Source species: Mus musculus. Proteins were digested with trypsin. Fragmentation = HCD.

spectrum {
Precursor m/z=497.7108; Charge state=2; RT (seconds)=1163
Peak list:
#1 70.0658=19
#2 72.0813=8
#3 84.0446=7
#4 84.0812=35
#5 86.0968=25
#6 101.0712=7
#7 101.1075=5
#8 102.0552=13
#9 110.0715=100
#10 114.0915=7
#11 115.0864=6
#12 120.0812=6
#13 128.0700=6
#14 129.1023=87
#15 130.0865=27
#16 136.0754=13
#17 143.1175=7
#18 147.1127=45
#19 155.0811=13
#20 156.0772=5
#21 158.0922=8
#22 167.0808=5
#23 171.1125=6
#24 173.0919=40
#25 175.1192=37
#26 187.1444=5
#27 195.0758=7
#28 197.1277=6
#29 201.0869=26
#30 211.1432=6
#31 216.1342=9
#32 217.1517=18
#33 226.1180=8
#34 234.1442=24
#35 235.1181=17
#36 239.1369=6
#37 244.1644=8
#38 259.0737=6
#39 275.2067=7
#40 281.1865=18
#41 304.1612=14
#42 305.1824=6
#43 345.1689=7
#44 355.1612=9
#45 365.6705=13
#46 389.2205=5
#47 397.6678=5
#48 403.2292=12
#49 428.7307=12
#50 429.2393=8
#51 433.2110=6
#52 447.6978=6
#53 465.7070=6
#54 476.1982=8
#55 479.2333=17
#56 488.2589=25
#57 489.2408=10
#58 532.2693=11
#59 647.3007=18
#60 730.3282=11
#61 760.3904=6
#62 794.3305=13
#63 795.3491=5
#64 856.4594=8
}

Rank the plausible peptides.
AEM[Oxidation]DEVER (99%)

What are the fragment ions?
y1 = 175.1192; y2 = 304.1612; y3 = 403.2292; y4 = 532.2693; y5 = 647.3007; y6 = 794.3305; y6^2 = 397.6678; b2 = 201.0869; y1-17 = 158.0922; y6-64^2 = 365.6705; a2 = 173.0919; V immonium = 72.0813; E-18 immonium = 84.0446; E immonium = 102.0552

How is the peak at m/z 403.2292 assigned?
m/z 403.2292 corresponds to y3, i.e. the last 3 residues (VER), charge 1+.